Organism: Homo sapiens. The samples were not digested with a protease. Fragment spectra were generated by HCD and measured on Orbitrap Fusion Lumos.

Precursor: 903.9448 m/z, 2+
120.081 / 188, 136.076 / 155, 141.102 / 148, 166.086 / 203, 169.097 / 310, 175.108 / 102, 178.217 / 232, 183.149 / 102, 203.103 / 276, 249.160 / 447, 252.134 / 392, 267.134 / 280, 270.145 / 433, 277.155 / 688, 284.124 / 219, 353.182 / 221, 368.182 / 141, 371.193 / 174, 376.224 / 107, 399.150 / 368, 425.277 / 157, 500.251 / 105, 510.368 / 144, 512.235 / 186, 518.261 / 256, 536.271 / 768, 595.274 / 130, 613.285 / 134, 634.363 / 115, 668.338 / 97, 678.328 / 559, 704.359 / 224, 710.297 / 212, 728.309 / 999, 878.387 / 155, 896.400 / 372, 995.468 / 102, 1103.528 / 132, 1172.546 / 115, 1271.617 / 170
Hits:
1) IYVPADDLTDPAPATTF, 90%
Modifications: none
Elemental formula: C83H123N17O28
Precursor error: +1.5 ppm
Explained intensity: 55%
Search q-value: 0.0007
Neutral mass: 1805.875 Da
Order not fixed by the main ion series: I1-Y2, P4-D10, P11-A12, P13-A14
Fragment matches: 120.08 immonium F, 136.08 immonium Y, 166.09 y1, 249.16 a2, 252.13 internal PAT-H2O, 267.13 y2, 270.15 internal PAT, 277.16 b2, 284.12 internal PAD, 368.18 y3, 371.19 internal PATT, 376.22 b3, 399.15 internal PADD, 512.24 internal PADDL, 518.26 y5-H2O, 536.27 y5, 613.29 internal PADDLT, 704.36 y7, 1103.53 b10, 1271.62 b12